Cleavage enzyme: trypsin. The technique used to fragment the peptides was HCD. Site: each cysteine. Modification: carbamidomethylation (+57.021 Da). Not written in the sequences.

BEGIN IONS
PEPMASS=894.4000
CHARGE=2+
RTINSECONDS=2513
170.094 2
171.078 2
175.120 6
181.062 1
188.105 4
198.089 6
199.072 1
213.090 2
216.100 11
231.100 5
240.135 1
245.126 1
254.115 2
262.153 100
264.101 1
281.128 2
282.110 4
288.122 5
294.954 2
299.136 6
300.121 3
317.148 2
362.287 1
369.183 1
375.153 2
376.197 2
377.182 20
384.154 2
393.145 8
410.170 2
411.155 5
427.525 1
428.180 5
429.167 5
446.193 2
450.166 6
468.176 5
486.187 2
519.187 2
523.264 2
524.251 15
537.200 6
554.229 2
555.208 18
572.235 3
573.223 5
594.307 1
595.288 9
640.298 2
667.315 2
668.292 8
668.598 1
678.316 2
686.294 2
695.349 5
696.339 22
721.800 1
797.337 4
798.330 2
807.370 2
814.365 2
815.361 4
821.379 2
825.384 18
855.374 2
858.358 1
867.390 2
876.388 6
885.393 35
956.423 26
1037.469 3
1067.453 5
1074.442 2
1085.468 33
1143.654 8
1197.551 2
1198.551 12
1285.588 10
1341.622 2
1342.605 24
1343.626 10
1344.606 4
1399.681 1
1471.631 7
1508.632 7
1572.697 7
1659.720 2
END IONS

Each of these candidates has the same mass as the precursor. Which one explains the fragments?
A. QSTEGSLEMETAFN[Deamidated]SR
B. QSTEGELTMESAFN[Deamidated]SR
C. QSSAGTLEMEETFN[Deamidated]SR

Option A. b and y ions matched: 17 for A, 13 for B and 8 for C.

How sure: very strong, 99%
Interpreted peaks:
175.120 → y_1
188.105 → a_2
198.089 → b_2-H2O
199.072 → b_2-NH3
213.090 → internal TE-H2O
216.100 → b_2
231.100 → internal TE
245.126 → y_2-NH3
262.153 → y_2
288.122 → internal TEG
299.136 → b_3-H2O
300.121 → b_3-NH3
317.148 → b_3
375.153 → internal STEG
377.182 → y_3
428.180 → b_4-H2O
429.167 → b_4-NH3
446.193 → b_4
486.187 → b_5-NH3
524.251 → y_4
572.235 → b_6-H2O
573.223 → b_6-NH3
595.288 → y_5
696.339 → y_6
807.370 → y_7-H2O
814.365 → b_8-H2O
825.384 → y_7
885.393 → precursor-H2O^2
956.423 → y_8
1067.453 → y_9-H2O
1074.442 → b_10-H2O
1085.468 → y_9
1198.551 → y_10
1285.588 → y_11
1342.605 → y_12
1508.632 → b_14-H2O
1572.697 → y_14
1659.720 → y_15